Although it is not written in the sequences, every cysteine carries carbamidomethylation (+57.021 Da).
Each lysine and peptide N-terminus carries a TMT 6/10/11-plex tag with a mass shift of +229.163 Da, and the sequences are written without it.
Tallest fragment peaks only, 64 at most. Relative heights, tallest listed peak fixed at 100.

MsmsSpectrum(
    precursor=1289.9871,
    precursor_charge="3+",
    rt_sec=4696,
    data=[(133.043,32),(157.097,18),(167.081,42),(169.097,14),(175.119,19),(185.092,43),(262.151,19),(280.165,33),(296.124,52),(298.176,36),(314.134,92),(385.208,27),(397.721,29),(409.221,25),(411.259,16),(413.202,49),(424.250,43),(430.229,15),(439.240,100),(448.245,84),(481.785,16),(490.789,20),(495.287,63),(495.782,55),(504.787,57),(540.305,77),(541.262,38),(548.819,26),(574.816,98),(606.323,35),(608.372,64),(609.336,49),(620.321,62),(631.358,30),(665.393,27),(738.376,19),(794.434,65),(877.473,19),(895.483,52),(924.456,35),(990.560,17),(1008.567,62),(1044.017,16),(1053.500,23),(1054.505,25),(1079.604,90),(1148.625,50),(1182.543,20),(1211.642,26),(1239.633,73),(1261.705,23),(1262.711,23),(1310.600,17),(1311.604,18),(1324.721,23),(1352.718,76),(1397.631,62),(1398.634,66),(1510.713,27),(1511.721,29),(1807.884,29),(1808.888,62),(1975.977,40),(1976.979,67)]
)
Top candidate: GHALGETLACLPSEVQPAPSLLSQEEWESLFSR
Estimated confidence: 0.99
Modifications: only the fixed ones | Chemical formula: C168[13C]4H268N43[15N]O55S | Theoretical neutral mass: 3866.9352 Da | Mass error: +1.1 ppm | Share of listed intensity explained: 86% | Protein: Fatty acid synthase (Fasn, P19096) | Position in protein: 1345-1377 | Organism: Mus musculus | Observed mass: 3866.939 Da | Order not fixed by the main ion series: G1-H2, P12-Q16, P17-A18, P19-L21, S29-L30
Fragment matches: C(cam) immonium (133.043) | int PS-CO (157.097) | int PS-H2O (167.081) | int PA (169.097) | y1 (175.119) | int PS (185.092) | y2 (262.151) | int LPS-H2O (280.165) | int PSE-H2O (296.124) | int LPS (298.176) | int PSE (314.134) | b6^2 (397.721) | y3 (409.221) | int PSLL (411.259) | int PSEV (413.202) | b2 (424.250) | b7-H2O^2 (439.240) | b7^2 (448.245) | b3 (495.287) | b8-H2O^2 (495.782) | b8^2 (504.787) | b9^2 (540.305) | int PSEVQ (541.262) | b4 (608.372) | y5 (609.336) | b10^2 (620.321) | b5 (665.393) | y6 (738.376) | b6 (794.434) | b7-H2O (877.473) | b7 (895.483) | y7 (924.456) | b8-H2O (990.560) | b8 (1008.567) | y8 (1053.500) | y8 M+1 (1054.505) | b9 (1079.604) | y9 (1182.543) | a10 (1211.642) | b10 (1239.633) | y10 (1310.600) | y10 M+1 (1311.604) | a11 (1324.721) | b11 (1352.718) | y11 (1397.631) | y11 M+1 (1398.634) | y12 (1510.713) | y12 M+1 (1511.721) | y15 (1807.884) | y15 M+1 (1808.888) | y17 (1975.977) | y17 M+1 (1976.979)

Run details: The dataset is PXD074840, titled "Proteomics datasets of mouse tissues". In terms of species, the sample is from Mus musculus. Conditions of this sample: strain: C57BL/6N; sex: male and female mixed in TMT set. Proteins were digested with trypsin. Fragmentation was carried out by HCD, with Orbitrap Exploris 240 as the instrument.